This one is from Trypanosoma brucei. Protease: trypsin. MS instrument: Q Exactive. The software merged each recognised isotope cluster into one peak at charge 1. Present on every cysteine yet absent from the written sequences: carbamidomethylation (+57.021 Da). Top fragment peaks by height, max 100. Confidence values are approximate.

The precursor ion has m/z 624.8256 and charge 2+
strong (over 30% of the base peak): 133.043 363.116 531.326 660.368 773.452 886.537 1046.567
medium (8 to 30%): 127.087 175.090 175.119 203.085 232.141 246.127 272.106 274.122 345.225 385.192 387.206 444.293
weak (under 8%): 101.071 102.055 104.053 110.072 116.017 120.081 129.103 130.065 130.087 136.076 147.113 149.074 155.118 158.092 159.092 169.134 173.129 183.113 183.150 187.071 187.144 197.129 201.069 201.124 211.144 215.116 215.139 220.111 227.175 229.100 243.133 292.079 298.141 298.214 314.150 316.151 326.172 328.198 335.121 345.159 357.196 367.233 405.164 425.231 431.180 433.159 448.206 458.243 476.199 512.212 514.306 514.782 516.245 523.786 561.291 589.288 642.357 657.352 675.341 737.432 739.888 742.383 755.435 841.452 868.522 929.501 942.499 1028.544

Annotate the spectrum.
ion	m/z
y1 +R	175.119
y2 +G	232.141
y3 +L	345.225
y4 +V	444.293
y5 +S	531.326
y6 +E	660.368
y7 +L	773.452
y8 +L	886.537
y9 +C	1046.567
y9²⁺	523.786
b2 +AM	203.085
b3 +C	363.116
b4 +L	476.199
b5 +L	589.288
y1-NH3	158.092
y2-NH3	215.116
y3-NH3	328.198
y6-H2O	642.357
y7-H2O	755.435
y8-H2O	868.522
y9-H2O²⁺	514.782
a2	175.090
a3	335.121
a4	448.206
a5	561.291
LE-CO internal	215.139
LL internal	227.175
LE internal	243.133
CL-CO internal	246.127
CL internal	274.122
MC internal	292.079
ESV-H2O internal	298.141
ESV internal	316.151
CLL internal	387.206
MCL internal	405.164
Imm-E	102.055
Imm-M	104.053
Imm-C(cam)	133.043

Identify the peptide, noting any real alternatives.
1. AMCLLESVLGR - confident

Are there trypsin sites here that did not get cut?
None were missed.

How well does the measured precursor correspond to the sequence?
Using the theoretical m/z of 624.8256, one obtains an error of 0.0 ppm.